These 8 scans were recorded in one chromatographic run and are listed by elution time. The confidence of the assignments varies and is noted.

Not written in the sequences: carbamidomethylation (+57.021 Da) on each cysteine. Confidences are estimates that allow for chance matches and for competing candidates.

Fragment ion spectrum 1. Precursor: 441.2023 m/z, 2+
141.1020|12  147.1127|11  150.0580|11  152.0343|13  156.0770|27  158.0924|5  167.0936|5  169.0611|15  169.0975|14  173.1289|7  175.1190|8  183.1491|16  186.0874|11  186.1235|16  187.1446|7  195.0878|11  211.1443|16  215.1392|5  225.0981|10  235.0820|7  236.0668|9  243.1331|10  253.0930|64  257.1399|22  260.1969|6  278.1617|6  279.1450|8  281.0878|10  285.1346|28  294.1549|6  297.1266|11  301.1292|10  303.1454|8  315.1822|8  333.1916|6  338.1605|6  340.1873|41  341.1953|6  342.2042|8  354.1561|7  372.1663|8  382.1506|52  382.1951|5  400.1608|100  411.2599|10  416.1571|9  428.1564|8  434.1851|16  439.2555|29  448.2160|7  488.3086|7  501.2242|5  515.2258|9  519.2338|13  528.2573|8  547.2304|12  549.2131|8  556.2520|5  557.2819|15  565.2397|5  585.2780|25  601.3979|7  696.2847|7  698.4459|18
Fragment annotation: {"150.0580": "y1", "297.1266": "y2", "434.1851": "y3", "549.2131": "y4", "696.2847": "y5", "186.1235": "b2", "333.1916": "b3", "448.2160": "b4", "585.2780": "b5", "169.0975": "b2-17", "315.1822": "b3-18", "557.2819": "a5"}
Rank 1: GKFDHFM
How sure: toss-up

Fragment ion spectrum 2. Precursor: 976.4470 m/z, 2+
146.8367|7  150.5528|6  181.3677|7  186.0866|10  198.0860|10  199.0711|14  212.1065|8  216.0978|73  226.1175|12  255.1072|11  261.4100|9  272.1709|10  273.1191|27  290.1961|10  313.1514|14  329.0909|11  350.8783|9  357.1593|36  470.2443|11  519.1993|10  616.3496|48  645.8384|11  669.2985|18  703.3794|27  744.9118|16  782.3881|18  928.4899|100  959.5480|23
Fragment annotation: {"616.3496": "y5", "703.3794": "y6", "928.4899": "y8", "216.0978": "b2", "273.1191": "b3", "198.0860": "b2-18", "199.0711": "b2-17", "255.1072": "b3-18", "226.1175": "int(PQ)", "313.1514": "int(PQS)", "357.1593": "int(PMQ)", "470.2443": "int(PMQI)", "669.2985": "int(PQSPMQ)"}
Rank 1: NTGIEGCAGYPQSPMQIK selected as M+1
How sure: likely
Competing matches: NTGIEGCAGYPQ[Deamidated]SPMQIK, long shot
Deamidation and a 13C precursor both add about 1 Da.

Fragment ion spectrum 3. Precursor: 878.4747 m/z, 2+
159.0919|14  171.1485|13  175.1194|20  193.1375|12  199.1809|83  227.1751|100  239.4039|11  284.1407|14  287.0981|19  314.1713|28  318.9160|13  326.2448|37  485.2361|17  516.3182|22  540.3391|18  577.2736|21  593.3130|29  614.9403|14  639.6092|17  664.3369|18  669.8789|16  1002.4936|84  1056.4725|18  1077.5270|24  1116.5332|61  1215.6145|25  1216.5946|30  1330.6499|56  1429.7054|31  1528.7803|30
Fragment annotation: {"175.1194": "y1", "577.2736": "y4", "1002.4936": "y8", "1116.5332": "y9", "1215.6145": "y10", "1330.6499": "y11", "1429.7054": "y12", "1528.7803": "y13", "227.1751": "b2", "326.2448": "b3", "540.3391": "b5", "516.3182": "b10-18^2", "199.1809": "a2", "314.1713": "int(VVD)", "159.0919": "immonium W"}
Rank 1: IIVVDVNPAKEEWSR selected as M+1
How sure: near certain
Modifications: none
Molecular formula: C79H127N21O24

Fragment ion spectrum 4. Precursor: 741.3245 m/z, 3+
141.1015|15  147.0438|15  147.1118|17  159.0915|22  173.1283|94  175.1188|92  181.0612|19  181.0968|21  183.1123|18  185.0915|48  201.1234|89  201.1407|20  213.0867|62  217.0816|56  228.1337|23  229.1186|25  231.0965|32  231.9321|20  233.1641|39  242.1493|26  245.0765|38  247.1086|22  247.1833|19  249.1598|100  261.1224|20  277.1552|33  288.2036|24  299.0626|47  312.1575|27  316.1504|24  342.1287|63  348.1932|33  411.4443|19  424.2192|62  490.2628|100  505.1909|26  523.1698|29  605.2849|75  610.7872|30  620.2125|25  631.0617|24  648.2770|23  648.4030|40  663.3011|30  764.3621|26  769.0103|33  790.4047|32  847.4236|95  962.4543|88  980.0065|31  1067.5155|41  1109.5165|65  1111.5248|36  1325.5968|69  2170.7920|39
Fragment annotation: {"175.1188": "y1", "490.2628": "y4", "605.2849": "y5", "790.4047": "y7", "847.4236": "y8", "424.2192": "y8^2", "962.4543": "y9", "1109.5165": "y10", "1325.5968": "y12", "663.3011": "y12^2", "261.1224": "b2", "505.1909": "b4", "610.7872": "y11-18^2", "316.1504": "int(DLS)", "342.1287": "int(PDE)", "523.1698": "int(DEYD)"}
Rank 1: YPDEYDLSEFDGGKDSLDR selected as M+1
How sure: near certain
Modifications: none
Molecular formula: C96H137N23O38

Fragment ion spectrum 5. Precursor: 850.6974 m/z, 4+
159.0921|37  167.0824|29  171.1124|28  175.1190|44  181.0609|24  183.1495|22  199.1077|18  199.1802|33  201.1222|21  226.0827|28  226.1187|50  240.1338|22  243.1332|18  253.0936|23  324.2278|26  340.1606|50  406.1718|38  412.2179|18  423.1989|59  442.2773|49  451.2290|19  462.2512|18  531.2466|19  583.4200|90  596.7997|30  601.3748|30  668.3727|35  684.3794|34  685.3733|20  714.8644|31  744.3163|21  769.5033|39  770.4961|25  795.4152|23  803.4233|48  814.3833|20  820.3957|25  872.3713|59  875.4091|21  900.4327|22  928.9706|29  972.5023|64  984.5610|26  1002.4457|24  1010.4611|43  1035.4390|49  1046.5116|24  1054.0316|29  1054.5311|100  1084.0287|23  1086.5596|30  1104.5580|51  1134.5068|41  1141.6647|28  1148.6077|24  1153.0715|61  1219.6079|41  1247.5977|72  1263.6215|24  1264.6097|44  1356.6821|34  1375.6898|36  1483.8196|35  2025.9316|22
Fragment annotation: {"583.4200": "y5", "769.5033": "y6", "1483.8196": "y13", "744.3163": "b8", "872.3713": "b9", "1035.4390": "b10", "1134.5068": "b11", "1247.5977": "b12", "1375.6898": "b13", "685.3733": "y12-17^2", "226.1187": "b3-17", "324.2278": "int(PLL)", "340.1606": "int(PQN)", "412.2179": "int(NTVP)", "159.0921": "immonium W"}
Rank 1: KGGAEGEDQYVIKPQNTVPSLNTSDWPLLLK selected as M+2
How sure: very likely
Modifications: none
Molecular formula: C152H241N39O49

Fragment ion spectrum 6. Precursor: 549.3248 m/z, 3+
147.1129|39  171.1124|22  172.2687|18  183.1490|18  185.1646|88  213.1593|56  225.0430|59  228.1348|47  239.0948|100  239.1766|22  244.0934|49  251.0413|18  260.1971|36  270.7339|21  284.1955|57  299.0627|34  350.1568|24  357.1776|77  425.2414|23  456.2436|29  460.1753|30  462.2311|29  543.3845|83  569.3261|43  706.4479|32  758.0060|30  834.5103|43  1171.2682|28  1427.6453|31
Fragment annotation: {"147.1129": "y1", "260.1971": "y2", "543.3845": "y5", "706.4479": "y6", "834.5103": "y8", "213.1593": "b2", "569.3261": "b5", "185.1646": "a2", "284.1955": "int(GLL)", "357.1776": "int(INE)", "456.2436": "int(VINE)"}
Rank 1: LVINELEGAYGLLIK selected as M+1
How sure: near certain
Modifications: none
Molecular formula: C77H129N17O22

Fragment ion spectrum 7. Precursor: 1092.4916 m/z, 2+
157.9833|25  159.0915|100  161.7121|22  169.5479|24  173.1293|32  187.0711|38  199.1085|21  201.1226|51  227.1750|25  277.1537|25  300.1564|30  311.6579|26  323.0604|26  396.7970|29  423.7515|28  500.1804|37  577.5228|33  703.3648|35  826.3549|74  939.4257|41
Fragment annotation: {"201.1226": "b2", "826.3549": "b7", "939.4257": "b8", "173.1293": "a2", "159.0915": "immonium W"}
Rank 1: ISEETEHIFNTDFWTSLD
How sure: toss-up

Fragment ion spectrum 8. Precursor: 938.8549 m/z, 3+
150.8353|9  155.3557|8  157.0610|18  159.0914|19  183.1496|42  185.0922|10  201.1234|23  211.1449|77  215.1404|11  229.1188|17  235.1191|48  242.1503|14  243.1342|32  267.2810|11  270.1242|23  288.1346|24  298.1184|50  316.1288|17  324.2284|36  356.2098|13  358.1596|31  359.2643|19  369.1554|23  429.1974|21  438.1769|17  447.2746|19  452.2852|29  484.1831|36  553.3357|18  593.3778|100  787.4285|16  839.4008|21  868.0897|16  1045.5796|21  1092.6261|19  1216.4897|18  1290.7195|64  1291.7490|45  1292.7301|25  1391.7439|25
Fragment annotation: {"359.2643": "y3", "593.3778": "y5", "1092.6261": "y10", "1290.7195": "y12", "316.1288": "b2", "298.1184": "b2-18", "369.1554": "b3-18", "484.1831": "b4-18", "839.4008": "b7-18", "288.1346": "a2", "324.2284": "int(IIP)", "358.1596": "int(DLE)", "429.1974": "int(ADLE)", "452.2852": "int(PIIQ)", "553.3357": "int(PIIQT)", "159.0914": "immonium W"}
Rank 1: EWADLEIIPIIQTPTSDLLAPHLVK selected as M+2
How sure: toss-up

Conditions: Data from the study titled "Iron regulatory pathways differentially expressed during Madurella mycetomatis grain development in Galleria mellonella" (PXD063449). The sample was prepared from Madurella mycetomatis. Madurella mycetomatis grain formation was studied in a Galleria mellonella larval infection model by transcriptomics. Conditions of this sample: strain: MM55; material: mycelia; treatment: iron limitation; time: 7 days; medium: iron-deplete yeast nitrogen base with glucose and glutamine, pH 6.5; extract: SDS lysate, FASP tryptic digest. Proteins were digested with trypsin. Fragmentation by HCD; spectra measured on Q Exactive.